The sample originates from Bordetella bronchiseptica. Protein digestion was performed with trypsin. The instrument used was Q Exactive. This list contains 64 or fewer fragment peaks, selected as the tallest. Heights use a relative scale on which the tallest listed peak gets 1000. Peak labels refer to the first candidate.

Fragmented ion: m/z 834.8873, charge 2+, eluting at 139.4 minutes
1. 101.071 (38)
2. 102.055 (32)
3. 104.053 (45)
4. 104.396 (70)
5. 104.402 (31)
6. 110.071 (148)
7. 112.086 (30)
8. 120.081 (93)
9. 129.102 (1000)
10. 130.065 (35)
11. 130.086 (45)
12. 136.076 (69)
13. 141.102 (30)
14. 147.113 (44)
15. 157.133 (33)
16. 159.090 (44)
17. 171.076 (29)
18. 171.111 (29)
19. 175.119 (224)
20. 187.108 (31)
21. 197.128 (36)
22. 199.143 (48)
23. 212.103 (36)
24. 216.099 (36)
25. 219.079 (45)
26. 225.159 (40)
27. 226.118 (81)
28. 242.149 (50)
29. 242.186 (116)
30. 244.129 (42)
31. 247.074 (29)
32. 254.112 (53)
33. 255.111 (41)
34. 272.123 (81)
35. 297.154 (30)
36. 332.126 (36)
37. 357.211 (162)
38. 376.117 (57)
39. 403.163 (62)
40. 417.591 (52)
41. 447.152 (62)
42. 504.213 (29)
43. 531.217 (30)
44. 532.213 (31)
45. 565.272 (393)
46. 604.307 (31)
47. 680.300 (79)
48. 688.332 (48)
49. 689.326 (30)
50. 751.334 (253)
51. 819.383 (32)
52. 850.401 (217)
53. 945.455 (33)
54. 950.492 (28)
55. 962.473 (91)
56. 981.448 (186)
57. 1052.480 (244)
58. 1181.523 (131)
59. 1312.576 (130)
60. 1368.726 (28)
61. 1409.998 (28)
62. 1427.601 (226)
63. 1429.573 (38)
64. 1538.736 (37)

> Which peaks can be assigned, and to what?
175.119 -> y(1) +R, 565.272 -> y(5), 680.300 -> y(6) +D, 751.334 -> y(7) +A, 850.401 -> y(8) +V, 981.448 -> y(9) +M, 1052.480 -> y(10) +A, 1181.523 -> y(11) +E, 1312.576 -> y(12) +M, 1427.601 -> y(13) +D, 242.186 -> b(2) +LK, 357.211 -> b(3) +D, 688.332 -> b(6) +MEA, 819.383 -> b(7) +M, 225.159 -> b(2)-NH3, 171.111 -> int VA, 219.079 -> int DM-CO, 244.129 -> int KD, 247.074 -> int DM, 332.126 -> int MEA, 376.117 -> int DME, 447.152 -> int DMEA, 504.213 -> int KDME, 102.055 -> immonium E, 104.053 -> immonium M, 112.086 -> immonium R-NH3, 120.081 -> immonium F

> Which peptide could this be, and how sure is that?
1) LKDMEAMVADGGFER, probability 99%

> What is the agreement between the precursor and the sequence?
Calculated m/z 834.8896 implies an error of -2.8 ppm.

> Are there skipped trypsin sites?
Yes, 1; the enzyme did not cut after K2.

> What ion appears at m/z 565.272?
The peak at m/z 565.272 comes from y(5), that is, the last 5 residues (GGFER), charge 1+.

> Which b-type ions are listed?
b2, b3, b6 and b7.